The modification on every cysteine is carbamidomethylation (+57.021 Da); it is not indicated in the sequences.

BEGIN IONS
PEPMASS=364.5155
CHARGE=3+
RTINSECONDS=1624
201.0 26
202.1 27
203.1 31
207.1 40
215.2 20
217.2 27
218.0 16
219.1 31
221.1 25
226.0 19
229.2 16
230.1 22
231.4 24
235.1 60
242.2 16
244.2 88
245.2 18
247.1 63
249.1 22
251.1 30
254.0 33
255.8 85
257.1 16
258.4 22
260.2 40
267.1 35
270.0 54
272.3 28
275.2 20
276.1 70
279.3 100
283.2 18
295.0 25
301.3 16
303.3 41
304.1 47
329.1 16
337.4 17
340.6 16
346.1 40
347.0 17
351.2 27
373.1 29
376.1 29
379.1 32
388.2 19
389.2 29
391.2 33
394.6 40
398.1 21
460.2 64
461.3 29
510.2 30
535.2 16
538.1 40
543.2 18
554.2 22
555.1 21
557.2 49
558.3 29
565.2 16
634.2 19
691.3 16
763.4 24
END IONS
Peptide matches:
  GT[Dehydrated]YPHYMLK (confidence 85%)
  something else (confidence 15%)
Modified residues: dehydration on T2; Formula: C52H74N12O12S; Precursor error: -2.1 ppm; Explained intensity: 22%; Bond coverage: 5 of 8; Measured neutral mass: 1090.525 Da; Order not fixed by the main ion series: G1-Y3, L8-K9
Peaks accounted for:
- b4²⁺, 201.0
- y2, 260.2
- b5²⁺, 270.0
- a3, 276.1
- b3, 304.1
- y5²⁺, 346.1
- b6²⁺, 351.2
- y3, 391.2
- y6²⁺, 394.6
- b5, 538.1
- y4, 554.2
- y5, 691.3

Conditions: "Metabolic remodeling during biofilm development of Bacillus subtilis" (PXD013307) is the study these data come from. The sample was prepared from Bacillus subtilis subsp. subtilis NCIB 3610 = ATCC 6051 = DSM 10. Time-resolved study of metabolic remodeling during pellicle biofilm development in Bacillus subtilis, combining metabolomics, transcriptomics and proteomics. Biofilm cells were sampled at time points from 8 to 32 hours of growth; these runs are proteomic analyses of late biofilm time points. Conditions of this sample: strain: NCIB 3610; material: pellicle biofilm cells; time: 28 h. The protein sample was treated with trypsin for digestion. These are HCD spectra. Fragment masses are of low resolution, good to about 0.5 m/z.